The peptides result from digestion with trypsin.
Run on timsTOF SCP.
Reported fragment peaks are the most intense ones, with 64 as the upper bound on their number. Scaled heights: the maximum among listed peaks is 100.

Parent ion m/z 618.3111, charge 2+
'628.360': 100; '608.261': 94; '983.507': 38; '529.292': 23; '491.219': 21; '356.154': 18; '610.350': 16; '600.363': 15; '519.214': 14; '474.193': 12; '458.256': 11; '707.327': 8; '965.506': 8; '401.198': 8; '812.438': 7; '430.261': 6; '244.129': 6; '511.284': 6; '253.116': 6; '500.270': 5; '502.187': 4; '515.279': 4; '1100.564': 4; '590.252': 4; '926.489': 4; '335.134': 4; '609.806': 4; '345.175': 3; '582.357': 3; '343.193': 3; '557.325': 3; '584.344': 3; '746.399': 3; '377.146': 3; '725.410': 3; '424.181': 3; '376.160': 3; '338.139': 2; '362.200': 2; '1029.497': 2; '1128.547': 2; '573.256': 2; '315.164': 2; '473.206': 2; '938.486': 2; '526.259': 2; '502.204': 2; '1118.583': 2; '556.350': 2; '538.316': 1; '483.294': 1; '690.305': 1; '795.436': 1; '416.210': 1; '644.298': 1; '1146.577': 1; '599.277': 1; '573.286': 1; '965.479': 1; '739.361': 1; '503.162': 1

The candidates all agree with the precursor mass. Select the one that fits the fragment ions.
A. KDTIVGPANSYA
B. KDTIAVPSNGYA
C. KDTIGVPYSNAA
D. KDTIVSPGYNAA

B

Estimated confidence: firm
Matched peaks:
- 244.129: b2
- 253.116: y2
- 335.134: internal NGY
- 345.175: b3
- 356.154: internal PSNG
- 401.198: internal DTIA
- 424.181: y4
- 430.261: a4
- 458.256: b4
- 511.284: b5-H2O
- 519.214: internal PSNGY
- 529.292: b5
- 590.252: y6-H2O
- 600.363: a6
- 608.261: y6
- 609.806: precursor-NH3(2+)
- 610.350: b6-H2O
- 628.360: b6
- 690.305: y7-NH3
- 707.327: y7
- 725.410: b7
- 812.438: b8
- 926.489: b9
- 965.506: b10-H2O
- 983.507: b10
- 1128.547: b11-H2O
- 1146.577: b11